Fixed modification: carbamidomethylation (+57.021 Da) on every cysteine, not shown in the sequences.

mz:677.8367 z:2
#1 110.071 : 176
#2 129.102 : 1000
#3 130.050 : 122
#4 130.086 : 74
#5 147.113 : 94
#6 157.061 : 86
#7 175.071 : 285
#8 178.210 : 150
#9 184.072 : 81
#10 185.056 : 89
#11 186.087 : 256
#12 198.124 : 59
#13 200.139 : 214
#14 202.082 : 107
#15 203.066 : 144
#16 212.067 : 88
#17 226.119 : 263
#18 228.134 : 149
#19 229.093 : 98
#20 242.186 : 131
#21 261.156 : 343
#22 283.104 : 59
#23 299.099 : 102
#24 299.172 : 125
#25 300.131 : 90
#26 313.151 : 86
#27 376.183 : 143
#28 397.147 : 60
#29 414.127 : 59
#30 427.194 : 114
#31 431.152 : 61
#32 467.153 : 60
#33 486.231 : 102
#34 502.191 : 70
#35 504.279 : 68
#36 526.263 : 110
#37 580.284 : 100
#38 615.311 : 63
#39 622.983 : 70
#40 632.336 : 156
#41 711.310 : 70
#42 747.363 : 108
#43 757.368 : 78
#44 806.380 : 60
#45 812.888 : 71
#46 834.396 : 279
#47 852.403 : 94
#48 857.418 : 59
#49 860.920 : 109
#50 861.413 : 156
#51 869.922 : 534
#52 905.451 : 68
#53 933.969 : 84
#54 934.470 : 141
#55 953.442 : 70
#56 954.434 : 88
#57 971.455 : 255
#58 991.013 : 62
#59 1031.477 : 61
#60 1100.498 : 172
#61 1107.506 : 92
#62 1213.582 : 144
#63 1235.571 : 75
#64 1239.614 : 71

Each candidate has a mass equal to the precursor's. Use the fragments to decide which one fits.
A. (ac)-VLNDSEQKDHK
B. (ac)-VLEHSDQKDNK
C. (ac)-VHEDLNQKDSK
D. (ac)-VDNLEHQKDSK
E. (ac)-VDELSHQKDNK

The answer is B, (ac)-VLEHSDQKDNK.

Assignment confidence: confident
Assigned peaks: 129.10 y1-H2O; 261.16 y2; 834.40 y7; 971.46 y8; 110.07 immonium H; 1100.50 y9; 632.34 y5; 1213.58 y10; 376.18 y3; 747.36 y6; 486.23 y8^2+; 147.11 y1; 954.43 y8-NH3; 130.09 y1-NH3; 953.44 y8-H2O; 504.28 y4; 615.31 y5-NH3